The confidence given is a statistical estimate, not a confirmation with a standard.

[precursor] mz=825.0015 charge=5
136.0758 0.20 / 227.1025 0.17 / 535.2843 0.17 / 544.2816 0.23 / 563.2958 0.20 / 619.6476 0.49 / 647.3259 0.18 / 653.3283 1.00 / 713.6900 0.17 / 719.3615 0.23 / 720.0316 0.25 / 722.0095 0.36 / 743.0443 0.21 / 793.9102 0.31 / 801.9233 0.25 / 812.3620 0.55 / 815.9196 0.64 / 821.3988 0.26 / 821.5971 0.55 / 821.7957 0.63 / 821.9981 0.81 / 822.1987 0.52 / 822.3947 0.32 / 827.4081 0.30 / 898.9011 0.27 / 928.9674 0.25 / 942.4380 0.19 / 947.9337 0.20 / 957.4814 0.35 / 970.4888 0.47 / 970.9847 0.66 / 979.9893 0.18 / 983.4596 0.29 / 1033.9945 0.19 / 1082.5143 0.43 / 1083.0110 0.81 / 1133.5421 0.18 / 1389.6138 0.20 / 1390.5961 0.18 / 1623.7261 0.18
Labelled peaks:
imm Y	136.0758
internal PE	227.1025
b14+++	544.2816
y4	563.2958
b16+++	619.6476
b17+++	653.3283
b19+++	719.3615
y19+++	722.0095
b20+++	743.0443
y13++	812.3620
b14++	815.9196
p-H2O^5	821.3988
p-NH3^5	821.5971
p-NH3^5 isotope	821.7957
p-NH3^5 2nd isotope	821.9981
p-NH3^5 3rd isotope	822.1987
y6	827.4081
b16++	928.9674
y7	942.4380
y16++	947.9337
b17-H2O++	970.4888
b17-NH3++	970.9847
y17++	983.4596
y18++	1033.9945
y19++	1082.5143
y19++ isotope	1083.0110
y11	1389.6138
y13	1623.7261
Possible peptides: {"IYRERDSERAPASVPETPTAVTAPHSSSWDTYYQPR": "90%"}
PTMs: none | Elemental formula: C180H270N52O60 | Calculated mass: 4119.9675 Da | Cleavages seen: 11 of 35 | Protein's organism: Homo sapiens | Neutral mass: 4119.971 Da

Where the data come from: Species of origin: Homo sapiens. Conditions of this sample: method: Q Exactive, LC-MS/MS. Digestion of the proteins employed trypsin. Method used for fragmentation: HCD.